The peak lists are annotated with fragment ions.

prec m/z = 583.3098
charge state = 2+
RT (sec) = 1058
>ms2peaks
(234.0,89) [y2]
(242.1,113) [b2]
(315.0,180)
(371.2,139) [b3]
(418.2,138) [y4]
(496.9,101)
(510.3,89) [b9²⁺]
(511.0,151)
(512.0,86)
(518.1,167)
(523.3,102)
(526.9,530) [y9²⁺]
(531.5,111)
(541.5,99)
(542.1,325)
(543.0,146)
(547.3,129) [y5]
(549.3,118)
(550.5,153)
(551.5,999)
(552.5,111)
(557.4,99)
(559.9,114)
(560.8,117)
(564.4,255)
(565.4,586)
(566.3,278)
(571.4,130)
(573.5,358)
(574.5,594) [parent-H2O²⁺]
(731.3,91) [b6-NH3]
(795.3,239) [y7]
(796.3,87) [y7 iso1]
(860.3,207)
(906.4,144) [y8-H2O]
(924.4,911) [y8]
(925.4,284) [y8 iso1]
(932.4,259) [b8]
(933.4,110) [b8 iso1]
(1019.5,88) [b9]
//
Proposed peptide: LKETM(ox)EAISK
Conf.: near certain, 99%
Modified residues: oxidation on M5
Matched intensity: 45%
Bond coverage: 7 of 9
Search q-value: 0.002
Measured neutral mass: 1164.605 Da

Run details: Enzymatic digestion was performed using trypsin. The instrument in this experiment was LTQ Orbitrap Velos; ions were fragmented by CID. The fragment scans are low resolution (about ±0.5 m/z).